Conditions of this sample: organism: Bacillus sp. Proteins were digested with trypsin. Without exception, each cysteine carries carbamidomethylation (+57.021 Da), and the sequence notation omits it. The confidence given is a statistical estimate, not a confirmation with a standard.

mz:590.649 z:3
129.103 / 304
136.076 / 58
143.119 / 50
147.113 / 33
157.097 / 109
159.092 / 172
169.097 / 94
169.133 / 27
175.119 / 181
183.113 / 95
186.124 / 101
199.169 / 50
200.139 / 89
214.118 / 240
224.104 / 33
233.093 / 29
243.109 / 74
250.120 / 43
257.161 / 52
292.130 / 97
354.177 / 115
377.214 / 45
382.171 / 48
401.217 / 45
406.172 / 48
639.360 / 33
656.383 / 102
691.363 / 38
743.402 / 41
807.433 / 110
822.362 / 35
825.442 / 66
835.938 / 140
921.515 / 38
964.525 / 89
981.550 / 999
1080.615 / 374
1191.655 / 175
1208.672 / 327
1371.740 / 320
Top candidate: VGGANYQVPVEVRPER [confident, 99%]
Explained intensity: 78%; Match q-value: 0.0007
Ion assignments:
- 981.550: y8
- 1080.615: y9
- 1208.672: y10
- 1371.740: y11
- 129.103: a2
- 214.118: b3
- 175.119: y1
- 1191.655: y10-17
- 835.938: y15^2
- 807.433: y14^2
- 157.097: b2
- 656.383: y5
- 186.124: a3
- 292.130: YQ internal
- 964.525: y8-17
- 243.109: GAN internal
- 136.076: imm(Y)
- 382.171: b5-17
- 406.172: NYQ internal
- 401.217: y3
- 743.402: y12^2
- 639.360: y5-17